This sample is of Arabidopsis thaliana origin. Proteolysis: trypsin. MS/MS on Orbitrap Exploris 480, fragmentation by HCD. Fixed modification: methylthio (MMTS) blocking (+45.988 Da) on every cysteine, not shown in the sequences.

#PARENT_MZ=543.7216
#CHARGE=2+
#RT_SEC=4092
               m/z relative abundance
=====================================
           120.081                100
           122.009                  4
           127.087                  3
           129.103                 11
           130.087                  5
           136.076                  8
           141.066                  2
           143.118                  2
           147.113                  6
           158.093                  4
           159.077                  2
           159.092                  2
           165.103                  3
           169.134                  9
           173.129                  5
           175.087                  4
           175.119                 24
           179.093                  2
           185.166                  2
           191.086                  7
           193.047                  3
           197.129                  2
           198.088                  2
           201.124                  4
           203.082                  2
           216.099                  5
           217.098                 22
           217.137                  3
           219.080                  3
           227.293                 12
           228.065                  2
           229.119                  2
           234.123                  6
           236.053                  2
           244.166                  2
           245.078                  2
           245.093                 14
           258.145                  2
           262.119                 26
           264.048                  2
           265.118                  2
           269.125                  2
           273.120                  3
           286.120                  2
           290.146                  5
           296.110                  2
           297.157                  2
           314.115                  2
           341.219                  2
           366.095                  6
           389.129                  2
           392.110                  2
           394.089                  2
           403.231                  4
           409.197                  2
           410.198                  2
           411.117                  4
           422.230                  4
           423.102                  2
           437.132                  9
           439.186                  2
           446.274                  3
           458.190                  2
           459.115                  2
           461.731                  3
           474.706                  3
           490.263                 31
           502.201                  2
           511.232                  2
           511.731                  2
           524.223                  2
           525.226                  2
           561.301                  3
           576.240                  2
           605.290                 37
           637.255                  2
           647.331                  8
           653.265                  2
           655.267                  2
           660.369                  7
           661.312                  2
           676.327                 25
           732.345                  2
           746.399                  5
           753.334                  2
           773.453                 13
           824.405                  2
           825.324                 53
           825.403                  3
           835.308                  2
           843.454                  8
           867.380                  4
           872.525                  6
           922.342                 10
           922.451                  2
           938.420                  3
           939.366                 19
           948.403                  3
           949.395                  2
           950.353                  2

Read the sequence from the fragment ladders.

Neutral mass 1085.429 Da (precursor m/z 543.7216, 2+).

The y-ion series, read from the C-terminus, with a start of 19.018 (water plus a proton):
y1 175.119: +156.101 = R
y2 290.146: +115.027 = D
y3 403.231: +113.085 = L/I
y4 490.263: +87.032 = S
y5 605.290: +115.027 = D
y6 676.327: +71.037 = A
y7 825.324: +148.997 = C(+45.99)
y8 939.366: +114.042 = N
The last y ion falls 147.07 short of MH+, which corresponds to F

b series, reading in from the N-terminus, initial value a proton (1.007):
b2 262.119: +261.112 = a gap that may be F + N (this step gives no order)
b3 411.117: +148.998 = C(+45.99)

FNCADSLDR, calculated mass 1085.427 Da, is the peptide that was matched. Telling L from I takes more than these masses.

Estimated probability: 99%
Fragment annotation: imm(F) (120.081); y1-NH3 (158.093); internal-SL-CO (173.129); y1 (175.119); internal-SL (201.124); internal-LD (229.119); a2 (234.123); internal-NC-CO (236.053); b2-NH3 (245.093); b2 (262.119); internal-NC (264.048); y2-NH3 (273.120); y2 (290.146); b3-NH3 (394.089); y3 (403.231); b3 (411.117); internal-CADS (423.102); y4 (490.263); y5 (605.290); y6 (676.327); y7 (825.324); y8-NH3 (922.342); y8 (939.366)